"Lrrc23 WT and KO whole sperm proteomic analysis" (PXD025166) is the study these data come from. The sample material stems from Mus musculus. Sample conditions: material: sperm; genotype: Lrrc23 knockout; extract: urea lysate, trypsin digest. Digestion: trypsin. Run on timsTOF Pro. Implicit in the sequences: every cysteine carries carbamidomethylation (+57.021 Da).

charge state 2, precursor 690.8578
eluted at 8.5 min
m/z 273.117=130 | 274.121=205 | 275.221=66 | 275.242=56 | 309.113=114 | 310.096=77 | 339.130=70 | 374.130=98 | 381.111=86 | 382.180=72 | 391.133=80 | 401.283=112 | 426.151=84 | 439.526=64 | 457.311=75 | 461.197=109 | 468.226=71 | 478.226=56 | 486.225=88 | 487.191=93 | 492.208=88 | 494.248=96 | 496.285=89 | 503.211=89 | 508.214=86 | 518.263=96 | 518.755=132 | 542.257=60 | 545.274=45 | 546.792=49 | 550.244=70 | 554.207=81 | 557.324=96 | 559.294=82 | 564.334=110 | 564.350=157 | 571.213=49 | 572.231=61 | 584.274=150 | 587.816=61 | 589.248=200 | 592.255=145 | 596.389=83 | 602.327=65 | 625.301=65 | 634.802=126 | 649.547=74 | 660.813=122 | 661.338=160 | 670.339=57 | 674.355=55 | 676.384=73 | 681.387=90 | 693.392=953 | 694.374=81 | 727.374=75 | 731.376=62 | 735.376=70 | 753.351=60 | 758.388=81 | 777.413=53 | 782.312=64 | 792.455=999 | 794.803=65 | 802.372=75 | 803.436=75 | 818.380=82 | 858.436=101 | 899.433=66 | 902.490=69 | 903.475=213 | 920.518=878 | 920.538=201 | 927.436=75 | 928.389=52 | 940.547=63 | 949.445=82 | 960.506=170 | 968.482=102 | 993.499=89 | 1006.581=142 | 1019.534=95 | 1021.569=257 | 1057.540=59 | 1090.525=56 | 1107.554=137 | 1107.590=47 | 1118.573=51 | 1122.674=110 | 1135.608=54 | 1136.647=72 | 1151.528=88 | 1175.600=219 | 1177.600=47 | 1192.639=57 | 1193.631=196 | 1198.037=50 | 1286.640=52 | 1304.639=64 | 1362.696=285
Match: STGNTQVEYIIR
P(correct): 99%
Other contenders: none
Molecular formula: C59H97N17O21
Theoretical neutral mass: 1379.7045 Da
Precursor error: -2.5 ppm
Share of listed intensity explained: 37%
Bonds covered: 8 of 11
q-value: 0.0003
Taxon: Mus musculus
Observed mass: 1379.701 Da
Order not fixed by the main ion series: S1-T2, I10-R12
Labelled peaks:
ion	m/z
y6	792.455
y5	693.392
y7	920.518
y8	1021.569
y10-NH3	1175.600
b6	589.248
y4	564.350
internal-TGN	273.117
y3	401.283
b5	461.197
y9-H2O^2+	559.294
b6-NH3	572.231
y10-H2O^2+	587.816
y10	1192.639
y9	1135.608
y9-NH3	1118.573